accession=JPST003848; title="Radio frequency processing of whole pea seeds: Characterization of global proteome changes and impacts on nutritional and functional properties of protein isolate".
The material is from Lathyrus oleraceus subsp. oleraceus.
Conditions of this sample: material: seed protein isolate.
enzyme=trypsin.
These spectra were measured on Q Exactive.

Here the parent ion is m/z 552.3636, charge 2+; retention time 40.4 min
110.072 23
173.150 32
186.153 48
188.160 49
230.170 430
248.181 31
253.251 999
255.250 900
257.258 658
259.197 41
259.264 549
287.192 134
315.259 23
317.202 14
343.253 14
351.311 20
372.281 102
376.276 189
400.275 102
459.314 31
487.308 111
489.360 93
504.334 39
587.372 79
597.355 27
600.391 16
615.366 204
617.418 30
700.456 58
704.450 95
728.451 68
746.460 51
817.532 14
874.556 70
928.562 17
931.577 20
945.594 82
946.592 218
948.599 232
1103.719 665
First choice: [TMT6plex]-GLSGALK[TMT6plex] - fairly high, 95%
Monoisotopic mass: 1102.7116 Da; Explained intensity: 38%; Bond coverage: 5 of 6; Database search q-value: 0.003
Annotated peaks: 230.170 [tag ion], 259.197 [a1], 287.192 [b1], 372.281 [a2], 376.276 [y1], 400.275 [b2], 459.314 [a3], 487.308 [b3], 489.360 [y2], 587.372 [a5], 597.355 [b5-H2O], 600.391 [y4-NH3], 615.366 [b5], 617.418 [y4], 700.456 [a6], 704.450 [y5], 728.451 [b6], 817.532 [y6], 1103.719 [parent]